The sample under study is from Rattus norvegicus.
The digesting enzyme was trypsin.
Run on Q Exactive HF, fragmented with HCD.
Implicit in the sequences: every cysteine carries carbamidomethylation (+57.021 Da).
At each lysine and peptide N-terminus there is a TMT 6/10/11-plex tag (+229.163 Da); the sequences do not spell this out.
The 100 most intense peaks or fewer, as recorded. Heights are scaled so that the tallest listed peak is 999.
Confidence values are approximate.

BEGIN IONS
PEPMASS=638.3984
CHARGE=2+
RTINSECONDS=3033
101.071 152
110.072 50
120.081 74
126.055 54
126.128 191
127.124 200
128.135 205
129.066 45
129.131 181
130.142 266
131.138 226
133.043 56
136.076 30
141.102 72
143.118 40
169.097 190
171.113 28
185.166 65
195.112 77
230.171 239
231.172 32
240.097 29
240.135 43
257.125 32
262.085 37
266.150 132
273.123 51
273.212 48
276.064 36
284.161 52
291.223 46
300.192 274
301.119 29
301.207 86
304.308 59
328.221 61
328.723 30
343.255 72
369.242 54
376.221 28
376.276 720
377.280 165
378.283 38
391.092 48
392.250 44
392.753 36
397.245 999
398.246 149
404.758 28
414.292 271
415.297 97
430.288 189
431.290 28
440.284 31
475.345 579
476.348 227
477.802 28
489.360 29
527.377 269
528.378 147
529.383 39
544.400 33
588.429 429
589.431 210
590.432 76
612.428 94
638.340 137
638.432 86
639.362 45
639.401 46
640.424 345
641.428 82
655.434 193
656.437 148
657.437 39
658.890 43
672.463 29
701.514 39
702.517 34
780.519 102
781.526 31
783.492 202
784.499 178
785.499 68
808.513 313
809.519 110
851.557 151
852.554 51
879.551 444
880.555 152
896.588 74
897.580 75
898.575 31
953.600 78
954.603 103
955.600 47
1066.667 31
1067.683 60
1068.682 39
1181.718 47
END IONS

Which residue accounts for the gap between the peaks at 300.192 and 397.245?
Delta = 97.053; match: proline (P) (residue mass 97.053).

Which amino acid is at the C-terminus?
Residue: leucine or isoleucine (L/I).

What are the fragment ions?
y_3 +PAL 300.192
y_4 +P 397.245
b_1 +L 343.255
b_2 +S 430.288
b_4 +PL 640.424
b_6 +PA 808.513
b_7 +A 879.551
a_4 612.428
a_6 780.519
a_7 851.557
int. PAA 240.135
int. APP 266.150
intact tag 230.171
reporter 126.128
reporter 127.124
reporter 128.135
reporter 129.131
reporter 130.142
reporter 131.138
intact tag M+1 231.172
y_4 M+1 398.246
b_2 M+1 431.290
b_4 M+1 641.428
a_6 M+1 781.526
b_6 M+1 809.519
a_7 M+1 852.554
b_7 M+1 880.555

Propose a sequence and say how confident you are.
LSPLPAAPPAL
Estimated probability: 99%
Looks chimeric with: AILQQLGLNSTCDDSILVK (4+, m/z 637.36): y_1 376.276, b_2 414.292, y_2 475.345, b_3 527.377, y_3 588.429, b_4 655.434, y_4 701.514, b_5 783.492, b_7 953.600